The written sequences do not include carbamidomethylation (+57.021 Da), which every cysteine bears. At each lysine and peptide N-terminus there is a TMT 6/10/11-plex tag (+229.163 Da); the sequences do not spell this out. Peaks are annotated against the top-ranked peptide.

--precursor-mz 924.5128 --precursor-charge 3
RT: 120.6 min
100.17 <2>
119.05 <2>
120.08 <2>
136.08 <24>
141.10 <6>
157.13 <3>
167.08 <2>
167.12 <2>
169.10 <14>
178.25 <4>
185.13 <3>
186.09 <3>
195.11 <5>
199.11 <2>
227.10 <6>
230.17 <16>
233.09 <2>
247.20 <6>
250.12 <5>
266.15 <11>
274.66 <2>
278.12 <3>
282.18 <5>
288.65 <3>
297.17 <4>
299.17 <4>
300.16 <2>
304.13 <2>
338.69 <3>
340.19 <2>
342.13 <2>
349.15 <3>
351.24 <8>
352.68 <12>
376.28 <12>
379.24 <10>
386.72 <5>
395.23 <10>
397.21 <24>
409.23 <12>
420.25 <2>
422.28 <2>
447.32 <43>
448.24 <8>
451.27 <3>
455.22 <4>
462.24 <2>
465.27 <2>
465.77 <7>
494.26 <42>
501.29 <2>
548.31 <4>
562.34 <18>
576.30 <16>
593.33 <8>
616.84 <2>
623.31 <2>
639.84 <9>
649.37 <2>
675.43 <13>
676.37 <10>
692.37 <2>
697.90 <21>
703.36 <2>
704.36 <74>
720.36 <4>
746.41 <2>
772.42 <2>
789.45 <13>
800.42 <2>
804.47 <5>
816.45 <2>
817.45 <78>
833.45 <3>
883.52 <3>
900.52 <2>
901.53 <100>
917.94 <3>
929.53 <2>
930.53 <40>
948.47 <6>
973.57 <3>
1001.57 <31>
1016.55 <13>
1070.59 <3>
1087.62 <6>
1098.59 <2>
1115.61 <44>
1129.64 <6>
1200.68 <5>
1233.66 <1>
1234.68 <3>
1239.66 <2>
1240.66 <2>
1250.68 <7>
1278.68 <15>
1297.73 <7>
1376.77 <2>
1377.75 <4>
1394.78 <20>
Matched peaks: 376.28 y(1) +K, 447.32 y(2) +A, 562.34 y(3) +D, 675.43 y(4) +I, 804.47 y(5) +E, 901.53 y(6) +P, 451.27 y(6)(2+), 1016.55 y(7) +D, 1129.64 y(8) +L, 1200.68 y(9) +A, 1297.73 y(10) +P, 649.37 y(10)(2+), 1394.78 y(11) +P, 697.90 y(11)(2+), 448.24 b(1) +W(diox), 576.30 b(2) +Q, 704.36 b(3) +Q, 817.45 b(4) +I, 930.53 b(5) +L, 1001.57 b(6) +A, 1115.61 b(7) +N, 1278.68 b(8) +Y, 1377.75 b(9) +V, 883.52 y(6)-H2O, 1376.77 y(11)-H2O, 800.42 b(4)-NH3, 1098.59 b(7)-NH3, 420.25 a(1), 548.31 a(2), 676.37 a(3), 789.45 a(4), 973.57 a(6), 1087.62 a(7), 1250.68 a(8), 141.10 int PA-CO, 157.13 int LA-CO, 167.12 int PP-CO, 169.10 int PA, 185.13 int LA, 186.09 int AN, 195.11 int PP, 199.11 int PE-CO, 227.10 int PE, 250.12 int NY-CO, 266.15 int PPA, 278.12 int NY, 282.18 int PAL, 299.17 int LAN, 300.16 int ALD, 340.19 int PEI, 342.13 int DPE, 349.15 int ANY, 379.24 int PPAL, 397.21 int PALD, 455.22 int LDPE, 462.24 int LANY, 494.26 int PPALD, 623.31 int PALDPE, 136.08 immonium Y, 230.17 whole tag
Interpretation: W(diox)QQILANYVPPALDPEIDAK, 0.90
Modified residues: dioxidation on W1
Chemical formula: C122[13C]8H201N27[15N]2O37
Matched intensity: 85%
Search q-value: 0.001
Precursor neutral mass: 2770.517 Da

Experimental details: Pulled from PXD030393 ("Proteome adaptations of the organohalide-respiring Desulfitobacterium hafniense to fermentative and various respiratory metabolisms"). Sample source (organism): Desulfitobacterium hafniense DCB-2. The proteins underwent trypsin digestion. Instrument: Orbitrap Fusion Lumos; fragmentation: HCD.